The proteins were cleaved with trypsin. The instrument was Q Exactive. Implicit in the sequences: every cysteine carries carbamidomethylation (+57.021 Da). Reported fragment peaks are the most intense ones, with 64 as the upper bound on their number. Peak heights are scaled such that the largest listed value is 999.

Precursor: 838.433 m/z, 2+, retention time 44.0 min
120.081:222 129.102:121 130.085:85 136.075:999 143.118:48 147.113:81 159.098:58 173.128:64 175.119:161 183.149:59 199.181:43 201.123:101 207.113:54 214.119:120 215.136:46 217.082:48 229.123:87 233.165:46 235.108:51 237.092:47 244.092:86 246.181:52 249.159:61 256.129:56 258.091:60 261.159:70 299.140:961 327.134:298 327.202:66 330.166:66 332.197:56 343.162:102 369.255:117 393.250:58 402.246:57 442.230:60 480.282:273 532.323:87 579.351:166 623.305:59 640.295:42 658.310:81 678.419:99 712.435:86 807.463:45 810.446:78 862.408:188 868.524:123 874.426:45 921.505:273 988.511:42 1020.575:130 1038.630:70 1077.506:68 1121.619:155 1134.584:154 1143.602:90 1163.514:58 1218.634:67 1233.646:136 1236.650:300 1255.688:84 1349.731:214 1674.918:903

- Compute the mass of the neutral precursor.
  Taking the proton mass 1.00728 off the m/z and then multiplying by 2 gives 1674.851 Da.

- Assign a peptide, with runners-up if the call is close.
  YYLDTVNEVVSFVK - near certain, 99%

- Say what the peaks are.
  147.11,y1
246.18,y2
393.25,y3
480.28,y4
579.35,y5
678.42,y6
807.46,y7
921.51,y8
1020.58,y9
1121.62,y10
1236.65,y11
1349.73,y12
327.13,b2
129.10,y1-H2O
130.09,y1-NH3
1218.63,y11-H2O
299.14,a2
173.13,TV-CO internal
201.12,TV internal
207.11,SF-CO internal
214.12,VN internal
217.08,DT internal
235.11,SF internal
244.09,NE internal
330.17,LDT internal
343.16,VNE internal
442.23,VNEV internal
120.08,imm. F
136.08,imm. Y
Another precursor seems to contribute: APCIVFIDEIDAVGR, 2+, precursor 837.93. Ions: y1 175.12, y4 402.25, y8 874.43, y10 1134.58, y11 1233.65